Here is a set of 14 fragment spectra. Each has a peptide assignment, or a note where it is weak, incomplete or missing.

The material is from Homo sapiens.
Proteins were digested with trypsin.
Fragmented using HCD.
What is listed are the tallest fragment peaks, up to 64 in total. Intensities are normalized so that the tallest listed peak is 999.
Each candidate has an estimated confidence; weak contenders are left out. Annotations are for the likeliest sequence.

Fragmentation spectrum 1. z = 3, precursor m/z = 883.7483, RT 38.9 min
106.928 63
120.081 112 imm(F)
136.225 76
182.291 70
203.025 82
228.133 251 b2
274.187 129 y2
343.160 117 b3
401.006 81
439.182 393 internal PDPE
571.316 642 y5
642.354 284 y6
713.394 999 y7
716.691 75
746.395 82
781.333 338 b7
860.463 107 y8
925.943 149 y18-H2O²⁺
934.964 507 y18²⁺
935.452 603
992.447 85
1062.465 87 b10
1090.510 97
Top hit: NLDPDPEPPSPDSPTETFAAPAEVR
Confidence: strong, 90%
Molecular formula: C115H173N29O43 | Protein's organism: Homo sapiens | Order not fixed by the main ion series: N1-L2, P4-E7, P8-S10, P11-T17, P21-E23, V24-R25

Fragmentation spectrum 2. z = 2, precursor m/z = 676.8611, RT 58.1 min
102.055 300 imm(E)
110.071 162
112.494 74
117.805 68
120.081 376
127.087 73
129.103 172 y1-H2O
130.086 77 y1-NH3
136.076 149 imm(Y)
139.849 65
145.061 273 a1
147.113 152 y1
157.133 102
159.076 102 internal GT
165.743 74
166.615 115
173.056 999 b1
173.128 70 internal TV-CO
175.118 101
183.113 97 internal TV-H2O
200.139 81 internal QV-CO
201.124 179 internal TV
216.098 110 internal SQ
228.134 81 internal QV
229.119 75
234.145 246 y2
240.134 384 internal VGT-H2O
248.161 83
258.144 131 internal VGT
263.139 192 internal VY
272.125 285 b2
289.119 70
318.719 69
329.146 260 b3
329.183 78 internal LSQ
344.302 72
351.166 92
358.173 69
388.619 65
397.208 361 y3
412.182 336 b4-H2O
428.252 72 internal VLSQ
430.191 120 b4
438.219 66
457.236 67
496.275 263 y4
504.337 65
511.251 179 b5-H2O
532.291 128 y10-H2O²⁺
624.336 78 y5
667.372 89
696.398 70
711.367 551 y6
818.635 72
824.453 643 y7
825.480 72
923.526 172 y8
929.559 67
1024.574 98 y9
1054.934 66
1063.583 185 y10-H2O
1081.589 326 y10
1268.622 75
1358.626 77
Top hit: [Carbamyl]-EVGTVLSQVYSK
Confidence: very strong, 99%
Molecular formula: C59H97N15O21 | Protein's organism: Homo sapiens | Order not fixed by the main ion series: none

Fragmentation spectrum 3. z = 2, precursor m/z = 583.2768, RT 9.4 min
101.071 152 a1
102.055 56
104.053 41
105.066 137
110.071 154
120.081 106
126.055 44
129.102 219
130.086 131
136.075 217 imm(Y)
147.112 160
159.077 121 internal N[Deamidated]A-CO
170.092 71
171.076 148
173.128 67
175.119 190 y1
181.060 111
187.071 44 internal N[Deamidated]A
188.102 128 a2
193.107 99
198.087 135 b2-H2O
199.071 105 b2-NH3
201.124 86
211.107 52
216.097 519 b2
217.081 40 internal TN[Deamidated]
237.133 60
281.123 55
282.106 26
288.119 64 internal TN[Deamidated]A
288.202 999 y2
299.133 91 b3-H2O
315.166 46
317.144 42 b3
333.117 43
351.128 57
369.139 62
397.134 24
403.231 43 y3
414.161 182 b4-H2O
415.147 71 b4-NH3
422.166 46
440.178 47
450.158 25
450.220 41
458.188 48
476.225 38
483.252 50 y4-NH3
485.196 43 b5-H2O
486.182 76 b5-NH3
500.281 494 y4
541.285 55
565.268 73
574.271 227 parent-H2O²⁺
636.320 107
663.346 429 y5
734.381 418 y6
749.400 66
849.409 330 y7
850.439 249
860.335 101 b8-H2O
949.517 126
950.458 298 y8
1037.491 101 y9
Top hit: QSTN[Deamidated]AYPDLR
Confidence: very strong, 99%
Molecular formula: C49H76N14O19 | Protein's organism: Homo sapiens | Order not fixed by the main ion series: none

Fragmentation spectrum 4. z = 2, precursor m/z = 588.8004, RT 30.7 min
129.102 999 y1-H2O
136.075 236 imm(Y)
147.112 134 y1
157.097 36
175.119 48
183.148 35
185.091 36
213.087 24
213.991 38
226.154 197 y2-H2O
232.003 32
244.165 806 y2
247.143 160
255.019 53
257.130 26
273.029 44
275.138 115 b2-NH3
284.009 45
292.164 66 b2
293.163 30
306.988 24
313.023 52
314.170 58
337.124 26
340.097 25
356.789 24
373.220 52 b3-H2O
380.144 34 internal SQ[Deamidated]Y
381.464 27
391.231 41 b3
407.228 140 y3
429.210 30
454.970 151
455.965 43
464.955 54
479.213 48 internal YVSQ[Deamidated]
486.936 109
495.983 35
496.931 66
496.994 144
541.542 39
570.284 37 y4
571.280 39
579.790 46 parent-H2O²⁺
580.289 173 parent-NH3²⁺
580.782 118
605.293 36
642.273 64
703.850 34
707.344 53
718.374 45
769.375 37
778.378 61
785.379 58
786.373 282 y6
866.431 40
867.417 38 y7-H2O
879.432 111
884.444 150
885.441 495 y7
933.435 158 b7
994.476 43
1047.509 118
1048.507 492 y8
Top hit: KYVSQ[Deamidated]YYPK
Confidence: very strong, 99%
Molecular formula: C57H81N11O16 | Protein's organism: Homo sapiens | Order not fixed by the main ion series: S4-Q5

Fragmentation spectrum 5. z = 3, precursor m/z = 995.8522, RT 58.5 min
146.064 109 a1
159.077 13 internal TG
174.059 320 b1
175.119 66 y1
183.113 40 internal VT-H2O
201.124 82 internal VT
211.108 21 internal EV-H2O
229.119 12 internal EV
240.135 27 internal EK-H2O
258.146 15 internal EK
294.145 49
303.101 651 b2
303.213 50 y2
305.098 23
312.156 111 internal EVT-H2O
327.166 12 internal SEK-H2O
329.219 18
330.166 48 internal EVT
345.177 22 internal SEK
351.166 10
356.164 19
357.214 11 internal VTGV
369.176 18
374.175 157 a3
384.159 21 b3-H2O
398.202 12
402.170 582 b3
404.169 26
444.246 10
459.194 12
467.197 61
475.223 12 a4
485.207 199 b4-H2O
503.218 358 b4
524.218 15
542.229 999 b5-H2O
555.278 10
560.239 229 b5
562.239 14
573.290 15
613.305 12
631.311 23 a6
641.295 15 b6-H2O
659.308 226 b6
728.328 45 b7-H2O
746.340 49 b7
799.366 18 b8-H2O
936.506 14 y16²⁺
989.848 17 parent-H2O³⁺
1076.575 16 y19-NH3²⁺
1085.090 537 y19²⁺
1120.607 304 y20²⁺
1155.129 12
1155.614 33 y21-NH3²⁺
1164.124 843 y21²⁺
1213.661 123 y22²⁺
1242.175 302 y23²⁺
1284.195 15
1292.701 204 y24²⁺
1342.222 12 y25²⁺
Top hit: [Acetyl]-MEVTGVSAPTVTVFISSSLNTFRSEKR
Confidence: strong, 90%
Molecular formula: C130H213N35O43S | Protein's organism: Homo sapiens | Order not fixed by the main ion series: P9-V11, T12-E25

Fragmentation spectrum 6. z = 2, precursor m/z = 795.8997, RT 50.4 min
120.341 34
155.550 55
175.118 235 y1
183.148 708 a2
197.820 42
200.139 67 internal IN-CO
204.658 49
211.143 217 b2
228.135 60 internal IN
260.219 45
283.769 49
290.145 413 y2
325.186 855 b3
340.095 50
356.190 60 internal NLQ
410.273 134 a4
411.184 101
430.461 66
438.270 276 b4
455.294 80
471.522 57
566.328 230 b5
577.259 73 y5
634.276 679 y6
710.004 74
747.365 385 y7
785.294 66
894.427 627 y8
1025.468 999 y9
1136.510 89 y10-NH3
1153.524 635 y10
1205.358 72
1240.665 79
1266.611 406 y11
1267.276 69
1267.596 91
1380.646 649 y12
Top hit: PINLQMFIGTADDR
Confidence: very strong, 99%
Molecular formula: C69H111N19O22S | Protein's organism: Homo sapiens | Order not fixed by the main ion series: P1-I2, T10-D12

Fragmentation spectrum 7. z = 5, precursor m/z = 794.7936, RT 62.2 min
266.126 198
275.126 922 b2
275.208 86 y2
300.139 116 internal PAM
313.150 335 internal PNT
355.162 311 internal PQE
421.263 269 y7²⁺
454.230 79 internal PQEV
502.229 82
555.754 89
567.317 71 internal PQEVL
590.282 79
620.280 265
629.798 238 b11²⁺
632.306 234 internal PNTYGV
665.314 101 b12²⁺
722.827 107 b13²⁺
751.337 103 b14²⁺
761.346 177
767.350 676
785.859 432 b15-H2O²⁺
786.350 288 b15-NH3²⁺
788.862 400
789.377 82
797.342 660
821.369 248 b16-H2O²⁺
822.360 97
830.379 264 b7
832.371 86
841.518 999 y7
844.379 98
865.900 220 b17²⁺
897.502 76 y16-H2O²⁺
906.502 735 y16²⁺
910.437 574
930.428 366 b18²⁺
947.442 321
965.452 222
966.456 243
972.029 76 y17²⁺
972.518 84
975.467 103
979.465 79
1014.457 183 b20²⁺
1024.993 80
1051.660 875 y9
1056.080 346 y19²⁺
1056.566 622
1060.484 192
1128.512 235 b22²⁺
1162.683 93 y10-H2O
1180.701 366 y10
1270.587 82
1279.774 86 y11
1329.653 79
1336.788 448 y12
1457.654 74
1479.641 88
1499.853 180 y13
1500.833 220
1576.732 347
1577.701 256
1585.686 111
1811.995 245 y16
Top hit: HHPSNKEEEGLAN[Deamidated]GSAAEPAMPNTYGVEPLPQEVLKK
Confidence: very strong, 99%
Molecular formula: C172H269N47O59S | Protein's organism: Homo sapiens | Order not fixed by the main ion series: P3-E7, E8-L11, S15-A17, P19-A20, N23-T24, P29-L30, P31-L35

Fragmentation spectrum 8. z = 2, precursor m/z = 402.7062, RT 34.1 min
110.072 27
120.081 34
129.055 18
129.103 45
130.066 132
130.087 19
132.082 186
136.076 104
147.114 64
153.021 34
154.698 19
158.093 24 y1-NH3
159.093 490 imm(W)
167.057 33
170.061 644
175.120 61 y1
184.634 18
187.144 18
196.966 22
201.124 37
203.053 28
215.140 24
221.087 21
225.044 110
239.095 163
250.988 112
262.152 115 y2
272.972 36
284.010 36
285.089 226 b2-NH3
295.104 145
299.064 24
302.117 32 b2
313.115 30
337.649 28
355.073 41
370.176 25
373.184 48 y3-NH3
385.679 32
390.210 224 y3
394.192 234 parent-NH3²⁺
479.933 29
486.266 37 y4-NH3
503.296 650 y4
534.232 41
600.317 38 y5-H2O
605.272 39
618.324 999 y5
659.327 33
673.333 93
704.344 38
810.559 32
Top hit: WN[Deamidated]LQSR
Confidence: very strong, 99%
Molecular formula: C35H53N11O11 | Protein's organism: Homo sapiens | Order not fixed by the main ion series: none

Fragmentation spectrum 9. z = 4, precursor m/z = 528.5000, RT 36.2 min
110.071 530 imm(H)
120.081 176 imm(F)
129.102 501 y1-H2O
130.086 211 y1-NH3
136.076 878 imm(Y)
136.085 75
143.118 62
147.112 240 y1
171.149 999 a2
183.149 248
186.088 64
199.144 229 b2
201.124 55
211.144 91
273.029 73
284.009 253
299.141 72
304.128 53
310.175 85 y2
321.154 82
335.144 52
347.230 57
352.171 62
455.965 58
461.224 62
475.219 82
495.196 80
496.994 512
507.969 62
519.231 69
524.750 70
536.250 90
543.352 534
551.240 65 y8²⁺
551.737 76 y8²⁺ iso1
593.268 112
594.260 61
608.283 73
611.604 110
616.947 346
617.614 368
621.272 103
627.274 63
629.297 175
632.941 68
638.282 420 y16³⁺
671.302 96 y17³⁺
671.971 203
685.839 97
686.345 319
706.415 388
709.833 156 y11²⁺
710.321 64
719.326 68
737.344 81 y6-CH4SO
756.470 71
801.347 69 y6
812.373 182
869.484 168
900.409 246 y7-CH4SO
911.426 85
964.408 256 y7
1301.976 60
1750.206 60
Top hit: VVAGNHDIGFHYEM[Oxidation]NTYK
Confidence: strong, 90%
Molecular formula: C94H135N25O29S | Protein's organism: Homo sapiens | Order not fixed by the main ion series: A3-D7, I8-F10, E13-T16

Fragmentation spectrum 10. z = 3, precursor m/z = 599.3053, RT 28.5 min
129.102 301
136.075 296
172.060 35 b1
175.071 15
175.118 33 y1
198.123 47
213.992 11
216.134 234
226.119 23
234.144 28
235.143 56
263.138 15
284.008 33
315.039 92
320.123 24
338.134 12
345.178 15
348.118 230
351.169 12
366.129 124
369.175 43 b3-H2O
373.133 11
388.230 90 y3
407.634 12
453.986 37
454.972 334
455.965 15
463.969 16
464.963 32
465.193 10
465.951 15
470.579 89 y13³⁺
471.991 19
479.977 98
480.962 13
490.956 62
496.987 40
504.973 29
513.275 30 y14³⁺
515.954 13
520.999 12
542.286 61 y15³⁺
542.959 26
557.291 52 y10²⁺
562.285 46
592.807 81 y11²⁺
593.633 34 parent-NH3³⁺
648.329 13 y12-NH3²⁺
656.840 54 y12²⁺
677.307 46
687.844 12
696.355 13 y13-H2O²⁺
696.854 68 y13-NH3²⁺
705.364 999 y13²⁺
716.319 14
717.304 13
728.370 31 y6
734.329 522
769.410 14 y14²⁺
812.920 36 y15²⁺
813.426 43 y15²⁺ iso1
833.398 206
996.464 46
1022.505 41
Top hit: [Acetyl]-ESKPQAGTARPQDVNR
Confidence: very strong, 99%
Molecular formula: C73H122N26O27 | Protein's organism: Homo sapiens | Order not fixed by the main ion series: G7-R10, P11-D13, V14-N15

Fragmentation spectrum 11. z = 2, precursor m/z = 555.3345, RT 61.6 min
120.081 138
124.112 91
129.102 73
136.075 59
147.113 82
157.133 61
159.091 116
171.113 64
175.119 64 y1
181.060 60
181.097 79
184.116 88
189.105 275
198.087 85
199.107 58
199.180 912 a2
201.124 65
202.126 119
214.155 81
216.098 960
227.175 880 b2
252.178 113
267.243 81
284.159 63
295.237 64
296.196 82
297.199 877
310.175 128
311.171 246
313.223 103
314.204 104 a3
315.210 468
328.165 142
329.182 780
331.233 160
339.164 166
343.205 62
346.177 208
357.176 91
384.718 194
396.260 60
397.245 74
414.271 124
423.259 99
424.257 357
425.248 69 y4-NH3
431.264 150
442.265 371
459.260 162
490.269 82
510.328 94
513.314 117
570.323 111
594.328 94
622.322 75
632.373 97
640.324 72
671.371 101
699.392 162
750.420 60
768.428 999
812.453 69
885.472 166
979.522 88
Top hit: ILDPTKLGPR
Confidence: weak, 40%
Could also be: another sequence or form (weak, 60%)

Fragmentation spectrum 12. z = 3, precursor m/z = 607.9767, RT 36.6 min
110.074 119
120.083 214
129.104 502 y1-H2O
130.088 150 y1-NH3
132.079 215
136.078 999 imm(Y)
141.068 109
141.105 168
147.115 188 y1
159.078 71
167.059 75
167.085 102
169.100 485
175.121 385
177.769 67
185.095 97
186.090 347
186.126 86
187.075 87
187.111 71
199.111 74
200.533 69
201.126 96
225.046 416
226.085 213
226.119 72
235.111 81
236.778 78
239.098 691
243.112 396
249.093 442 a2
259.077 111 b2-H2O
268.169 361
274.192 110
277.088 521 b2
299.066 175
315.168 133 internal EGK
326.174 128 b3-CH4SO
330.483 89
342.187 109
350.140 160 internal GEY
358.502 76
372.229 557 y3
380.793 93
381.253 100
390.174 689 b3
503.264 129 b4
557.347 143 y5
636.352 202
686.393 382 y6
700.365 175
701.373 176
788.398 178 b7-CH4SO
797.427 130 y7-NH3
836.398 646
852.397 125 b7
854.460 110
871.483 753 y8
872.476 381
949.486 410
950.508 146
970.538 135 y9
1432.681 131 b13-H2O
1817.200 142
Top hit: M[Oxidation]ELLGEYVGQEGKPQK
Confidence: strong, 90%
Molecular formula: C79H128N20O27S | Protein's organism: Homo sapiens | Order not fixed by the main ion series: M1-E2, G5-Y7, G9-Q10, G12-K13, P14-Q15

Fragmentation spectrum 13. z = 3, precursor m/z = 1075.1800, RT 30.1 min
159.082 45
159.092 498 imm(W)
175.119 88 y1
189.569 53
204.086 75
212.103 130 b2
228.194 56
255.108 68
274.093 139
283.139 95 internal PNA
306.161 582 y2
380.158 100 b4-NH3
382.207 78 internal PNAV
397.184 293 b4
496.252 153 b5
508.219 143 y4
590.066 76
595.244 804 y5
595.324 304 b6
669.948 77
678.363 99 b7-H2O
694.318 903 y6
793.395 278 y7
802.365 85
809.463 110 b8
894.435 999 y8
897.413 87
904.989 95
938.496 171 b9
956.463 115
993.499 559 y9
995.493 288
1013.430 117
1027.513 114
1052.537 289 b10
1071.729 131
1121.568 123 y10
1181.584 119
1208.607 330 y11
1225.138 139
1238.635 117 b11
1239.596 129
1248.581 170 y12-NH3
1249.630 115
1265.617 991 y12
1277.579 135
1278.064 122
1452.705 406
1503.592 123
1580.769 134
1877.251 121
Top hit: NPNAVVTLENWQFEEWGSQVTVVSSDMR selected as M+1
Confidence: strong, 90%
Molecular formula: C141H212N38O47S | Protein's organism: Homo sapiens | Order not fixed by the main ion series: N1-P2, N3-A4, T7-L8, Q12-W16, S25-D26

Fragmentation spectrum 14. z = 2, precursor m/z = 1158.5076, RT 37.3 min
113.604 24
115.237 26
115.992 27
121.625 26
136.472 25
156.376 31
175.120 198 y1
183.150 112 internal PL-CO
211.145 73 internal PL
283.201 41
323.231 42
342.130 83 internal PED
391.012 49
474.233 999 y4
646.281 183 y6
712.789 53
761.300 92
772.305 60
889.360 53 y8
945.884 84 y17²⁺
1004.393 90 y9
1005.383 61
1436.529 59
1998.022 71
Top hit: LTPLPEDNSMNVDQDGDPSDR selected as M+1
Confidence: strong, 90%
Molecular formula: C93H147N27O40S | Protein's organism: Homo sapiens | Order not fixed by the main ion series: L1-L4, P5-V12, Q14-D15, G16-D17, P18-D20